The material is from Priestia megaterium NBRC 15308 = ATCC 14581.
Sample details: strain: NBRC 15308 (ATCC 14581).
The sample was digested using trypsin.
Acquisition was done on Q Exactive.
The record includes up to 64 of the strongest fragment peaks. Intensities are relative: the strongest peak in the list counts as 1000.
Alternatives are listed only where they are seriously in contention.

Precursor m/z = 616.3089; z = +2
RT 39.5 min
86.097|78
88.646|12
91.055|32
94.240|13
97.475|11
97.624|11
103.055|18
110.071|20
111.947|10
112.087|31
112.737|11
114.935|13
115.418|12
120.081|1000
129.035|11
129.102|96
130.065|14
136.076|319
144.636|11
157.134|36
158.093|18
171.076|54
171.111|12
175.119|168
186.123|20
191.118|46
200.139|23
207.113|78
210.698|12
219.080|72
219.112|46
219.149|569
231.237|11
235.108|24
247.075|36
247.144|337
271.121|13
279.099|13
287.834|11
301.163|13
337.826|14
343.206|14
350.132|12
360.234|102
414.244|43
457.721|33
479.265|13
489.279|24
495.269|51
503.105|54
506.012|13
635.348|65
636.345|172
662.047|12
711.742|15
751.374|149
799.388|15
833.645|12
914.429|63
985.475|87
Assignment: VFAYDFEGKR
Chance of being right: 0.99
Mods: none
Molecular formula: C58H82N14O16
Calculated mass: 1230.6033 Da
Error: -0.1 ppm
Bond coverage: 7 of 9
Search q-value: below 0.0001
Residues whose order the peaks leave open: V1-F2, G8-K9
Interpreted peaks: 120.08 is immonium F; 219.15 is a2; 247.14 is b2; 136.08 is immonium Y; 636.35 is y5; 175.12 is y1; 751.37 is y6; 360.23 is y3; 985.48 is y8; 207.11 is int AY-CO; 914.43 is y7; 191.12 is int FA-CO; 219.11 is int FA; 457.72 is y7(2+); 112.09 is immonium R-NH3; 235.11 is int AY; 489.28 is y4; 186.12 is int GK; 158.09 is y1-NH3; 343.21 is y3-NH3; 279.10 is int YD; 350.13 is int AYD